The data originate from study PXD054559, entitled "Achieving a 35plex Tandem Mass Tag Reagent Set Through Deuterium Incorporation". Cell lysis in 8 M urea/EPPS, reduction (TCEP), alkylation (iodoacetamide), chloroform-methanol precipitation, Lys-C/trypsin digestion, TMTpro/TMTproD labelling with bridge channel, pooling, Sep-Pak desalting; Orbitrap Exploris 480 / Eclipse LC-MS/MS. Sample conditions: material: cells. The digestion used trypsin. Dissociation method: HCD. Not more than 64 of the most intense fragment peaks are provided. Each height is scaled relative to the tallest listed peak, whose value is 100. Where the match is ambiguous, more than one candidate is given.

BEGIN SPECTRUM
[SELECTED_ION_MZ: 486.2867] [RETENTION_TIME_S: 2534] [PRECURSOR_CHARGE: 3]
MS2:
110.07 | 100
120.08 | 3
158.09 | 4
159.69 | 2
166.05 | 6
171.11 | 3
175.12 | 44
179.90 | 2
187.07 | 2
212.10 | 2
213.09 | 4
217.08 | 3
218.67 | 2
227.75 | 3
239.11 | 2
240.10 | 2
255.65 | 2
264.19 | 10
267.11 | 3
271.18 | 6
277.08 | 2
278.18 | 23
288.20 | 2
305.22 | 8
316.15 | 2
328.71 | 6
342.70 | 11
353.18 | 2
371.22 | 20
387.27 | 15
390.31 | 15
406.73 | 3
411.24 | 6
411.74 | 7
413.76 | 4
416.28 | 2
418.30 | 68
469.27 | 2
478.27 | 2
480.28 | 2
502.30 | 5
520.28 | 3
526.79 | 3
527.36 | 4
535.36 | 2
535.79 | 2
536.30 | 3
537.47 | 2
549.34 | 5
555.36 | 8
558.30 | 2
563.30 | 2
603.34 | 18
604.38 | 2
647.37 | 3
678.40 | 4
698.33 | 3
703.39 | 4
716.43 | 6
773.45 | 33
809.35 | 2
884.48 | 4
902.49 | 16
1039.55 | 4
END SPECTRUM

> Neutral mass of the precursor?
In daltons, 1455.838, from (m/z − 1.00728) × 3.

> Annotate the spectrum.
175.12 is y1, 288.20 is y2, 387.27 is y3, 502.30 is y4, 603.34 is y5, 716.43 is y6, 773.45 is y7, 902.49 is y8, 1039.55 is y9, 520.28 is y9^2, 418.30 is b1, 555.36 is b2, 278.18 is b2^2, 342.70 is b3^2, 371.22 is b4^2, 535.79 is b7^2, 158.09 is y1-17, 271.18 is y2-17, 884.48 is y8-18, 469.27 is b6-18^2, 526.79 is b7-18^2, 390.31 is a1, 527.36 is a2, 480.28 is p-18^3, 171.11 is internal GL, 187.07 is internal EG, 217.08 is internal TD, 239.11 is internal HE-28, 267.11 is internal HE, 316.15 is internal TDV, 110.07 is imm H, 305.22 is tag ion

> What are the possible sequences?
[+304.2071]-LHEGLTDVIR (confidence 99%)

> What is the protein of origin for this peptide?
F-box/LRR-repeat protein 18 (FBXL18, Q96ME1), residues 683 to 692.

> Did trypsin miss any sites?
No.

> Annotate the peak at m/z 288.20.
m/z 288.20 = y2; the last 2 residues (IR), charge 1+.